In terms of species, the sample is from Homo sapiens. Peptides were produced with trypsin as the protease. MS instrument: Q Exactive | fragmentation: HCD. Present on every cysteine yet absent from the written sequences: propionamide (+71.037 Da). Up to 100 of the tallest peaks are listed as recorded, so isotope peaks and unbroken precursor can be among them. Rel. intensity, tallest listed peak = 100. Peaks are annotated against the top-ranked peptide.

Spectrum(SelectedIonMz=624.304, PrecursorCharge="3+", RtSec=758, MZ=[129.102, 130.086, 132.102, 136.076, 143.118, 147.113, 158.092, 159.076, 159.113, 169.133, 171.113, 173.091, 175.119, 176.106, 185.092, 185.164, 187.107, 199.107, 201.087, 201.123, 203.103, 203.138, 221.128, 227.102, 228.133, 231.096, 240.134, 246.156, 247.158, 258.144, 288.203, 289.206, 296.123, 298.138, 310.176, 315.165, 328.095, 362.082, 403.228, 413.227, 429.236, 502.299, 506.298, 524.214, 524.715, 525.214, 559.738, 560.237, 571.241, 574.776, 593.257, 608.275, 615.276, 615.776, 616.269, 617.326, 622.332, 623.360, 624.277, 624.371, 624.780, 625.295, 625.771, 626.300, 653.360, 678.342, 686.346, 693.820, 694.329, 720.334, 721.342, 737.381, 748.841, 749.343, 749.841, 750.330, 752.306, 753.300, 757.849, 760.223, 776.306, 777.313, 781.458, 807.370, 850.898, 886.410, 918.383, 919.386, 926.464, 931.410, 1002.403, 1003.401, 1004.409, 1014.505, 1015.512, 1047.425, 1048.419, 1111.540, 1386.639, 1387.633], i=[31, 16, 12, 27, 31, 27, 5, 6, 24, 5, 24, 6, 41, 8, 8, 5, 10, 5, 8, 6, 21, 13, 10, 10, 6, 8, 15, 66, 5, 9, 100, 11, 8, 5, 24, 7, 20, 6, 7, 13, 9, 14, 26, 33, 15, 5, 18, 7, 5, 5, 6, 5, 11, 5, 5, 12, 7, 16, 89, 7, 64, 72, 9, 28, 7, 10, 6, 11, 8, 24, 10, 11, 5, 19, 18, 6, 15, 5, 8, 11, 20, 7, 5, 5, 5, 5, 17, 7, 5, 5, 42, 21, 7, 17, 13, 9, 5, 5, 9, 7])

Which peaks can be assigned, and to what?
147.113: y1, 310.176: y2, 506.298: y4, 653.360: y5, 781.458: y6, 1386.639: y11, 693.820: y11++, 757.849: y12++, 850.898: y14++, 886.410: y15++, 171.113: b2, 258.144: b3, 129.102: y1-H2O, 130.086: y1-NH3, 748.841: y12-H2O++, 749.343: y12-NH3++, 240.134: b3-H2O, 143.118: a2, 315.165: int SVQ, 136.076: immonium Y, 749.841: y12-NH3++ isotope, 1387.633: y11 isotope

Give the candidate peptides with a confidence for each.
#1 VASVQCDNSDKFPVYK, 99%

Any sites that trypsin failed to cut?
1; cleavage was missed after K11.

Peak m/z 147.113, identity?
m/z 147.113: y1, the last residue (K), charge 1+.